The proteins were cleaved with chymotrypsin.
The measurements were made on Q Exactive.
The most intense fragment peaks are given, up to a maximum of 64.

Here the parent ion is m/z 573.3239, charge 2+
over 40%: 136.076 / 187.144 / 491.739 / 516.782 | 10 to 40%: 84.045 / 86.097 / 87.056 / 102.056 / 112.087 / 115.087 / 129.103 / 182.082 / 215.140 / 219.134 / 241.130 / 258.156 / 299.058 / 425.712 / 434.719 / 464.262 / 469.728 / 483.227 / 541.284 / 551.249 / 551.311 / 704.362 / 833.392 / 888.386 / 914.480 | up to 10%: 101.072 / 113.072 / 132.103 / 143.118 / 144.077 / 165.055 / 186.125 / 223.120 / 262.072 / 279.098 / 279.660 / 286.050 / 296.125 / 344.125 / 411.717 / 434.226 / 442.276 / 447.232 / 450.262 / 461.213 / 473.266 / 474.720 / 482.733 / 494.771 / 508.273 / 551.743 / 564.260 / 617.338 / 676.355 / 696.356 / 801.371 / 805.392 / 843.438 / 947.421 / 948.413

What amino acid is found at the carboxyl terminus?
Leucine or isoleucine (L/I)

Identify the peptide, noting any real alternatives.
TLARSNQRSL - confident

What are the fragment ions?
imm Q-NH3	84.045
imm L/I	86.097
imm N	87.056
imm Q	101.072
imm R-NH3	112.087
y1	132.103
a2	187.144
b2	215.140
y2	219.134
b4	442.276
b8++	464.262
y5	617.338
y6	704.362
y7-NH3	843.438
y8-NH3	914.480

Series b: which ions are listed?
b2, b4 and b8.

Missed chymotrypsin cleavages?
1 missed: after L2.

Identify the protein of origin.
Putative Vitamin B12 transporter BtuB (NITMOv2_1830, A0A0K2GBC1), residues 302 to 311.

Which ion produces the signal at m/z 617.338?
m/z 617.338, ion y5, the last 5 residues (NQRSL), charge 1+.